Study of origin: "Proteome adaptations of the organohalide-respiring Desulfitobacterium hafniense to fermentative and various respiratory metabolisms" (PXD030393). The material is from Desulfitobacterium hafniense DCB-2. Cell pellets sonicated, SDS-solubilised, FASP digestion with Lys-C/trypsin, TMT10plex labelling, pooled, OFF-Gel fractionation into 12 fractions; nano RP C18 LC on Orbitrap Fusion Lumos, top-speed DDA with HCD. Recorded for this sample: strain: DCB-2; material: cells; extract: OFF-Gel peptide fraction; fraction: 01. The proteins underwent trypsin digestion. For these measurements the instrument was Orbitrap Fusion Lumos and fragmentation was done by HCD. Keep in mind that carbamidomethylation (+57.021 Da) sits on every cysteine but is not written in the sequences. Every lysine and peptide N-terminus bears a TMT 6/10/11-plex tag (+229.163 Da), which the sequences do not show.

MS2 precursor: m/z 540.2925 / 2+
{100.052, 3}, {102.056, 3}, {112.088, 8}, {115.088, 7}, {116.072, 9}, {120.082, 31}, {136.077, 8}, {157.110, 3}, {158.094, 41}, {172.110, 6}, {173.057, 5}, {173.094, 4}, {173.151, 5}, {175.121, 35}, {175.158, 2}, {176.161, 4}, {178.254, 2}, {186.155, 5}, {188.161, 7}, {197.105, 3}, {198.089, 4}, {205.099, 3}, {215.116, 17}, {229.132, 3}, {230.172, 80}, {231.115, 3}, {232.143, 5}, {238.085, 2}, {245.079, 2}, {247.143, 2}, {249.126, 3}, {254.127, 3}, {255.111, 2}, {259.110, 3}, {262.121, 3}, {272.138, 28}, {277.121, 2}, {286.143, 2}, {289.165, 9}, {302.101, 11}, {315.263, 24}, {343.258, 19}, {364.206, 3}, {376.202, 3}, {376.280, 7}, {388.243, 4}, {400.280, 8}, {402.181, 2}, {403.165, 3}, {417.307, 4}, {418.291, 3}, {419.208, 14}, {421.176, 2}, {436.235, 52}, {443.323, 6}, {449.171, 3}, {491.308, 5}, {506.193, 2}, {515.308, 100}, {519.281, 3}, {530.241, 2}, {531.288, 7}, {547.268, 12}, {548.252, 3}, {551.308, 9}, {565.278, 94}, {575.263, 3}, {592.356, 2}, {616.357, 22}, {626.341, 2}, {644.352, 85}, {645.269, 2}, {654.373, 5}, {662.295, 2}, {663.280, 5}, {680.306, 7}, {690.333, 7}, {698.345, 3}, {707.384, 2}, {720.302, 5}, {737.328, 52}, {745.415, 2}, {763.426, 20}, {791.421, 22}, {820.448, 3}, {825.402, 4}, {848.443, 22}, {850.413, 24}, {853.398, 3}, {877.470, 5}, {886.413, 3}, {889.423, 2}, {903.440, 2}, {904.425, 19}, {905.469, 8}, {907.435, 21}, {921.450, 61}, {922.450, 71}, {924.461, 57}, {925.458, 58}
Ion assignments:
y1 +R: 175.121
y2 +G: 232.143
y3 +G: 289.165
y4 +F: 436.235
y5 +E: 565.278
y6 +D: 680.306
y7 +G: 737.328
b1 +I: 343.258
b2 +G: 400.280
b3 +D: 515.308
b4 +E: 644.352
b5 +F: 791.421
b6 +G: 848.443
b7 +G: 905.469
y1-H2O: 157.110
y1-NH3: 158.094
y2-NH3: 215.116
y3-NH3: 272.138
y4-NH3: 419.208
y5-H2O: 547.268
y5-NH3: 548.252
y6-H2O: 662.295
y6-NH3: 663.280
y7-NH3: 720.302
b4-H2O: 626.341
a1: 315.263
a4: 616.357
a5: 763.426
a6: 820.448
a7: 877.470
p-H2O++: 531.288
GD internal: 173.057
FG internal: 205.099
DE internal: 245.079
EF-CO internal: 249.126
EF-H2O internal: 259.110
FGG internal: 262.121
EF internal: 277.121
GDE internal: 302.101
GDEF internal: 449.171
E immonium: 102.056
R-NH3 immonium: 112.088
F immonium: 120.082
tag ion: 230.172
Call: IGDEFGGR, secure
Modified residues: only the fixed ones
Monoisotopic mass: 1078.5610 Da
Mass error: +8.7 ppm
Matched intensity: 64%
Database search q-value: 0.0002
Source protein: Chromosomal replication initiator protein DnaA (dnaA, B8FXW6)